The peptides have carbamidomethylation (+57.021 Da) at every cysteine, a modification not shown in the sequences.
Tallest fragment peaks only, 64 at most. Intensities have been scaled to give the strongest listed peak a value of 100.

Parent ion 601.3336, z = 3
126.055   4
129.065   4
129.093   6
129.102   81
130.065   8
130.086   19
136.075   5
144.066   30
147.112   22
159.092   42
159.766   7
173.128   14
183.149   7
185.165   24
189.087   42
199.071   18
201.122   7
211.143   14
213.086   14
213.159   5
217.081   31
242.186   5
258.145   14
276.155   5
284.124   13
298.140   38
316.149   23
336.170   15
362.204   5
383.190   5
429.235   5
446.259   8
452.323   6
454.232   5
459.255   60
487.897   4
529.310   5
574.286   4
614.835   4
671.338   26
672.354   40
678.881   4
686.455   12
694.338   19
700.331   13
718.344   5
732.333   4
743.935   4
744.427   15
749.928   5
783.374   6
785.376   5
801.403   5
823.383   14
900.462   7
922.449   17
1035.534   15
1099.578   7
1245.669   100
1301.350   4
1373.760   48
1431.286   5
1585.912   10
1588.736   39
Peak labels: 147.112 y(1) +K; 276.155 y(2) +E; 446.259 y(4) +GL; 672.354 y(6) +PE; 823.383 y(7) +E(+21.98); 922.449 y(8) +V; 1035.534 y(9) +L; 1245.669 y(11) +PL; 1373.760 y(12) +K; 743.935 y(13)(2+) +I; 1585.912 y(14) +V; 529.310 y(14)(3+); 217.081 b(2) +DT; 316.149 b(3) +V; 429.235 b(4) +I; 678.881 b(12)(2+); 129.102 y(1)-18; 130.086 y(1)-17; 258.145 y(2)-18; 199.071 b(2)-18; 298.140 b(3)-18; 189.087 a(2); 173.128 internal TV-28; 183.149 internal PL-28; 185.165 internal VI-28; 201.122 internal TV; 211.143 internal PL; 213.159 internal VI; 242.186 internal IK; 284.124 internal PEG; 452.323 internal IKPL
Ranked matches:
#1 DTVIKPLLVEPEGLEK and a sodium ion in place of a proton (+21.982 Da), position not fixed by the fragments	highly likely, 90%
Protein: Alpha-2-macroglobulin (A2M, P01023) | Residues: 897-912 | Precursor neutral mass: 1800.979 Da

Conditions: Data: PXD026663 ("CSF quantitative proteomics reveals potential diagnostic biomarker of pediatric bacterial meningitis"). The sample derives from Homo sapiens. The sample: material: cerebrospinal fluid. Proteolysis: trypsin. The peptides were measured on Q Exactive. Processing: isotope clusters collapsed and converted to charge 1; other peaks left as measured.